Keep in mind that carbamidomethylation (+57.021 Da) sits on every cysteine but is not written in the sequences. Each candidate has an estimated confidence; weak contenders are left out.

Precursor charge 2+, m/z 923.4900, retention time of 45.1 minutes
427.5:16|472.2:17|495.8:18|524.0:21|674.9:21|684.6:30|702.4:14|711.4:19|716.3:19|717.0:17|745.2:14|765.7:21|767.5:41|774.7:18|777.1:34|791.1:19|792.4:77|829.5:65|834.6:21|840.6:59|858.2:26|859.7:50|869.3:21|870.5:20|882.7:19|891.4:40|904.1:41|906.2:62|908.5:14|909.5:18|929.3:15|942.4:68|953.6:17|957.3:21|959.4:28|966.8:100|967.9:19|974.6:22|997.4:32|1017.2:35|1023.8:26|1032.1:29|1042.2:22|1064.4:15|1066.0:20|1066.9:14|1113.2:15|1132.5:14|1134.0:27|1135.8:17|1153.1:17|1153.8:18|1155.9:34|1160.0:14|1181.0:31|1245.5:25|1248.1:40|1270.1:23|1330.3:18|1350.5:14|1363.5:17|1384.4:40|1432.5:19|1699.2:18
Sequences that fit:
  CSTLDDVLIIDNAGVLK (90%)
PTMs: only the fixed ones; Formula: C79H136N20O28S; Calculated mass: 1844.9554 Da; Error: +5.5 ppm; Matched intensity: 18%; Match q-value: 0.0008; Protein's organism: Akkermansia muciniphila; Precursor neutral mass: 1844.965 Da; Residues the ladder does not order: C1-L4, D5-V7, N12-K17
Fragment matches:
716.3  y7
829.5  y8
942.4  y9
1384.4  y13
791.1  b7
904.1  b8
1017.2  b9
1245.5  b11

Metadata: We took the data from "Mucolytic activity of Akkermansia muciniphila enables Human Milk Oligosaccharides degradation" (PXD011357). Taxon: Akkermansia muciniphila ATCC BAA-835. Cell pellets lysed in SDS/DTT buffer by sonication; 40 µg protein run on a Bis-Tris gel, each lane cut into 3 slices, in-gel trypsin digestion; nLC-MS/MS on LTQ-Orbitrap XL, MaxQuant label-free quantification. The sample: strain: Muc T (ATCC BAA-835); material: cells; genotype: wild type; medium: basal medium with 0.5% purified mucin; time: 15 h. The protease here was trypsin. Spectra were acquired by CID fragmentation. MS2 resolution: low (0.5 m/z tolerance).